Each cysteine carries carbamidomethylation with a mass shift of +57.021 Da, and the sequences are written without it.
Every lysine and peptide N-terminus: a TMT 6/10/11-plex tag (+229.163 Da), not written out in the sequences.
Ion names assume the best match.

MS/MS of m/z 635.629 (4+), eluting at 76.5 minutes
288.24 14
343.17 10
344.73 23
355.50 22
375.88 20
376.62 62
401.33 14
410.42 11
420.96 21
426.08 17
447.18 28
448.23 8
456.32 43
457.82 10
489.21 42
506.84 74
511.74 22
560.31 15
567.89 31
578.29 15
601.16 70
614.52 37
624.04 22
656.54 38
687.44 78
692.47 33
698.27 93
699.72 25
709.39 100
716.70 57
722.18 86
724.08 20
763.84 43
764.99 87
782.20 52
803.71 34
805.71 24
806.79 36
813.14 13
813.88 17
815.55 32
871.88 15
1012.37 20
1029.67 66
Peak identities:
  447.18 y2 +AK
  560.31 y3 +L
  344.73 y4(2+) +Q
  401.33 y5(2+) +L
  457.82 y6(2+) +L
  871.88 y14(2+)
  763.84 b13(2+)
  813.88 b14(2+) +V
  448.23 y2 iso1
Best candidate: AVLDGLLTPAECGVLLQLAK
Posterior probability: 90%
Runners-up: -
Molecular formula: C109[13C]8H201N25[15N]2O32S
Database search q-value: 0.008
From protein: Prolyl 3-hydroxylase 3 (P3H3, Q8IVL6)
Location: 467-486
Precursor neutral mass: 2538.487 Da

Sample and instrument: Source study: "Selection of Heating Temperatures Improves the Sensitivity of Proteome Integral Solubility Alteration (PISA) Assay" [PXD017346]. The sample originates from Homo sapiens. Conditions of this sample: material: cell line lysate. Protease used: trypsin. Recorded with CID fragmentation (instrument: Orbitrap Fusion). Fragment tolerance: 0.5 m/z.